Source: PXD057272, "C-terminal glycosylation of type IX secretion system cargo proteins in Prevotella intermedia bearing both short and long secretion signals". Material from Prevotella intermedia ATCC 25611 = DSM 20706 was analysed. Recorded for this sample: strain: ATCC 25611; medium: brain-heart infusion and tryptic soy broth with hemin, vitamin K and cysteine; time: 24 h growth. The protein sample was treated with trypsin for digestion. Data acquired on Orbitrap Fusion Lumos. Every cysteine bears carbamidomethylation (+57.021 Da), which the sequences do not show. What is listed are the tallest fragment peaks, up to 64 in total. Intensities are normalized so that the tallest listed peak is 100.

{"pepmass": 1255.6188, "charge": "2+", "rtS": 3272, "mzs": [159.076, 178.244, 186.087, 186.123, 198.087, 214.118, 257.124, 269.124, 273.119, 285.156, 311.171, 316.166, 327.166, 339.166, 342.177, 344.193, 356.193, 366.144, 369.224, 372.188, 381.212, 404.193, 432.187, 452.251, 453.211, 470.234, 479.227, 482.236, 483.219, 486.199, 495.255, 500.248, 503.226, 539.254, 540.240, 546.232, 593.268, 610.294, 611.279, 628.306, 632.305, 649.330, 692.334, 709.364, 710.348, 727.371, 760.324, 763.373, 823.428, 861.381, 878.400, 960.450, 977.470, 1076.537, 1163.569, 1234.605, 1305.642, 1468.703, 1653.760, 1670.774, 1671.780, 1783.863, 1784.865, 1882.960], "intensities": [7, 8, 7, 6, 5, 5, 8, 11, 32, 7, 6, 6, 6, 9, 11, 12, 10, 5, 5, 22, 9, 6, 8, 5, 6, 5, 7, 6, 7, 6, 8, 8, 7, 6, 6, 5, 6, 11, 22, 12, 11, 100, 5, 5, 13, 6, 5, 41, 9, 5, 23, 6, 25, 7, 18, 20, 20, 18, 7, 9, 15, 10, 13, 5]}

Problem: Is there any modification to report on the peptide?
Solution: Yes. To be listed: oxidation on W10.

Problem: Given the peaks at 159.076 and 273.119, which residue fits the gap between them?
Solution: Subtraction gives 114.043, which matches the residue mass of asparagine (N) (114.043).

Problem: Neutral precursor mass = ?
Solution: From (m/z − 1.00728) × 2 we get 2509.223 Da.

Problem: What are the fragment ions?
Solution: 159.076 -> b2; 186.087 -> int(AN); 186.123 -> int(NV-CO); 214.118 -> int(NV); 257.124 -> int(QGA); 269.124 -> int(NPG); 273.119 -> b3; 285.156 -> int(ANV); 316.166 -> int(LW(+15.99)); 342.177 -> int(NVQ); 344.193 -> a4; 356.193 -> int(VQGA); 366.144 -> int(W(+15.99)Y); 372.188 -> b4; 381.212 -> y3; 432.187 -> int(PGNY); 479.227 -> int(LW(+15.99)Y); 482.236 -> b5-H2O; 483.219 -> b5-NH3; 495.255 -> y4; 500.248 -> b5; 503.226 -> int(PGNYA); 539.254 -> b6-H2O; 540.240 -> b6-NH3; 610.294 -> b7-H2O; 611.279 -> b7-NH3; 628.306 -> b7; 632.305 -> y6-NH3; 649.330 -> y6; 709.364 -> b8-H2O; 710.348 -> b8-NH3; 727.371 -> b8; 763.373 -> y7; 823.428 -> b9-NH3; 861.381 -> y8-NH3; 878.400 -> y8; 960.450 -> y9-NH3; 977.470 -> y9; 1076.537 -> y10; 1163.569 -> y11; 1234.605 -> y12; 1305.642 -> y13; 1468.703 -> y14; 1653.760 -> y15-NH3; 1670.774 -> y15; 1671.780 -> y15 13C; 1783.863 -> y16; 1784.865 -> y16 13C

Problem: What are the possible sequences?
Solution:
* SANVQGAVLW(+15.99)YAASVVDNPGNYAK | strong

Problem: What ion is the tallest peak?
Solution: m/z 649.330 is assigned as y6, that is, the last 6 residues (PGNYAK), charge 1+.

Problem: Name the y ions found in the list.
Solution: y3, y4, y6, y7, y8, y9, y10, y11, y12, y13, y14, y15 and y16.